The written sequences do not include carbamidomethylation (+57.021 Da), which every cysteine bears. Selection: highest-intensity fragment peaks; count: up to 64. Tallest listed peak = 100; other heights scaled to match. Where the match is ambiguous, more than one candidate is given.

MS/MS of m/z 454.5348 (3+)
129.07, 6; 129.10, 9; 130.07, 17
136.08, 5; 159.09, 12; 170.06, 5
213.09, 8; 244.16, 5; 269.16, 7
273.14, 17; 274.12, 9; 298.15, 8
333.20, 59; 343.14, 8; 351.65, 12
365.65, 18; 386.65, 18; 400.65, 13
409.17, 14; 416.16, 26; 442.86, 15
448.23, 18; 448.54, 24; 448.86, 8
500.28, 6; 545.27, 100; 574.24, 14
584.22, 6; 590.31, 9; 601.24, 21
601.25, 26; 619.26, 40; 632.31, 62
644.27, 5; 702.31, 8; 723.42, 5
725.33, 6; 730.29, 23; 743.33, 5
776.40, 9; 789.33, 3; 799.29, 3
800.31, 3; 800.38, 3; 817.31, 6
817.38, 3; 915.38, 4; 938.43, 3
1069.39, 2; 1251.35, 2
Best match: YHDWQSPDWK, probability 90%
Modified residues: none | Formula: C64H80N16O18 | Precursor error: -0.8 ppm
Assigned peaks: immonium Y at 136.08; immonium W at 159.09; y4^2 at 273.14; y2 at 333.20; b5^2 at 365.65; b6-17^2 at 400.65; b6^2 at 409.17; b3 at 416.16; prec-18^3 at 448.54; prec-17^3 at 448.86; y4 at 545.27; b4-18 at 584.22; y5 at 632.31; b5 at 730.29; y6-17 at 743.33; b6-17 at 800.31

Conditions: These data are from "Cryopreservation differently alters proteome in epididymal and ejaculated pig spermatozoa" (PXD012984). The sample derives from Sus scrofa domesticus. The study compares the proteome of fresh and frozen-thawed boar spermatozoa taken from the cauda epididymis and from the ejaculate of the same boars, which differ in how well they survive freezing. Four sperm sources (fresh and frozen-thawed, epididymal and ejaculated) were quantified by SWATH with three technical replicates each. Enzymatic digestion was performed using trypsin. Instrument = TripleTOF 5600.